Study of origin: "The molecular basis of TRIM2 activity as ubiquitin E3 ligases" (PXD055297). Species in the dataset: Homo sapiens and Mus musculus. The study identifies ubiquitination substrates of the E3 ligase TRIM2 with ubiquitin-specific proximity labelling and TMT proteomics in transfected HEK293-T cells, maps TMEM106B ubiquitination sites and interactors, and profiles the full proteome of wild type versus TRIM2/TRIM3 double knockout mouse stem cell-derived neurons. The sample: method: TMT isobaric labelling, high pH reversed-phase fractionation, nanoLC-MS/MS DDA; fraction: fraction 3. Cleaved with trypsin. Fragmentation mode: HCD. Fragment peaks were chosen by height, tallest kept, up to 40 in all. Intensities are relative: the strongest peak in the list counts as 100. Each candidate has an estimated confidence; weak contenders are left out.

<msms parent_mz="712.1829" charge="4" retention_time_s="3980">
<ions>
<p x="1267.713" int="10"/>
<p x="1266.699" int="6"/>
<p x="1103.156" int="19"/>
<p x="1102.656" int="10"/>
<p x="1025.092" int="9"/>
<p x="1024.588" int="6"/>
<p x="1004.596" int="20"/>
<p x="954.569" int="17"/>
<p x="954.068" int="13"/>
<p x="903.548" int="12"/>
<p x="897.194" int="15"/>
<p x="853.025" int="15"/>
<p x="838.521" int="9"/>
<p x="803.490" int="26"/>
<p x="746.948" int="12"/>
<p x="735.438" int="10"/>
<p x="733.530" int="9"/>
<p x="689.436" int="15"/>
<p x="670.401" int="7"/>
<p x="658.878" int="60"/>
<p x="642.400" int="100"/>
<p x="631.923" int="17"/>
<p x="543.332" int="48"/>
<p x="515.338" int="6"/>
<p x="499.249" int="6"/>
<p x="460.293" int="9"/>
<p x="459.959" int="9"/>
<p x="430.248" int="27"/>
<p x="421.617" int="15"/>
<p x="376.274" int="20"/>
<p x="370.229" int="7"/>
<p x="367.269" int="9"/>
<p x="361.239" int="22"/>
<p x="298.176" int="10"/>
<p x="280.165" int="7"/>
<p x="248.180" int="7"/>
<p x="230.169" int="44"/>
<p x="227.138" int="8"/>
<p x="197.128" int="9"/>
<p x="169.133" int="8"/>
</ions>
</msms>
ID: [TMT6plex]-AEIVPVTTTVLDDK[TMT6plex]GDK[TMT6plex]K[TMT6plex]
Confidence: almost certain
Not ruled out: none found
Mods: a TMT 6/10/11-plex tag on the N-terminus, a TMT 6/10/11-plex tag on K14, a TMT 6/10/11-plex tag on K17 and a TMT 6/10/11-plex tag on K18
Matched intensity: 76%
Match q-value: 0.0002
Protein match: 3-ketoacyl-CoA thiolase A, peroxisomal (Acaa1a, Q921H8)
Position in protein: 221-238
Taxon: Mus musculus
Precursor neutral mass: 2844.702 Da
Fragment assignments:
376.27: y1
733.53: y2
367.27: y2 2+
631.92: y5 2+
421.62: y5 3+
689.44: y6 2+
459.96: y6 3+
746.95: y7 2+
803.49: y8 2+
853.03: y9 2+
903.55: y10 2+
954.07: y11 2+
1004.60: y12 2+
1102.66: y14 2+
735.44: y14 3+
430.25: b2
543.33: b3
642.40: b4
838.52: b6
515.34: a3
169.13: internal VP-CO
197.13: internal VP
280.17: internal PVT-H2O
298.18: internal PVT
230.17: whole tag
460.29: y6 3+ 13C
954.57: y11 2+ 13C
1103.16: y14 2+ 13C